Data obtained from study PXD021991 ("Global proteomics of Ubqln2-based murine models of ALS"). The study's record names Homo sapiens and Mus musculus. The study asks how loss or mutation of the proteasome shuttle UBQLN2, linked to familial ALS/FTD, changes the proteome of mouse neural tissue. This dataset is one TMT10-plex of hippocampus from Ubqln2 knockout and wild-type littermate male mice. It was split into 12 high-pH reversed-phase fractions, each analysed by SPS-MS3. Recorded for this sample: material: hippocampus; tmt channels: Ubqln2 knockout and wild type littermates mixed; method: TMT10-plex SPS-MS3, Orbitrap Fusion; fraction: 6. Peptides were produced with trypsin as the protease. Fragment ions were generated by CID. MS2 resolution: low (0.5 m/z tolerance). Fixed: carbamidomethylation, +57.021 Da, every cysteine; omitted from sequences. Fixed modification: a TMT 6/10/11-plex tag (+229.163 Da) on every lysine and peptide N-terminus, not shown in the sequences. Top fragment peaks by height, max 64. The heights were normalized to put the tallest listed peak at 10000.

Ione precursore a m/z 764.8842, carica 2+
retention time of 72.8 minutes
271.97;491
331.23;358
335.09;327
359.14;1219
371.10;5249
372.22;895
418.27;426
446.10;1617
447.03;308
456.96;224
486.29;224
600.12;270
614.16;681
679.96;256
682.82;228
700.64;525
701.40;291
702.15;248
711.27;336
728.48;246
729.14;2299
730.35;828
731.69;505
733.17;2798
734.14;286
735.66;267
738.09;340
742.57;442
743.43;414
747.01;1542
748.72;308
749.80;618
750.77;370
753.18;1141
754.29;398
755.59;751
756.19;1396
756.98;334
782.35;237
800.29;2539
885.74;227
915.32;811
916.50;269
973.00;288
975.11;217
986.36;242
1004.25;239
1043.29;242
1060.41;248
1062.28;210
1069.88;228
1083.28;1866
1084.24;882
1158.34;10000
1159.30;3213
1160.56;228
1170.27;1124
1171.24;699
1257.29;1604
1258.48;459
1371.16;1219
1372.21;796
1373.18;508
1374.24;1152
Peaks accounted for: y(2) = 271.97, b(1) = 359.14, y(3) = 371.10, y(3) iso1 = 372.22, b(2) = 446.10, b(2) iso1 = 447.03, b(4) = 600.12, y(6) = 614.16, b(5)-H2O = 711.27, b(5) = 729.14, y(7) = 800.29, b(6) = 915.32, b(6) iso1 = 916.50, y(9) = 986.36, b(8) = 1043.29, y(10) = 1083.28, y(10) iso1 = 1084.24, b(9) = 1158.34, b(9) iso1 = 1159.30, y(11) = 1170.27, y(11) iso1 = 1171.24
Call: ESPGEWGADVPR
Conf.: confident, 99%
Chemical formula: C64[13C]4H102N17[15N]O22; Intensity explained: 60%; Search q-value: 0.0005; Source protein: non-specific serine/threonine protein kinase (Lmtk3, A0A3B2WCD2); Location: 897-908; Protein's organism: Mus musculus; Measured neutral mass: 1527.754 Da; Order not shown by the fragments: G7-A8, P11-R12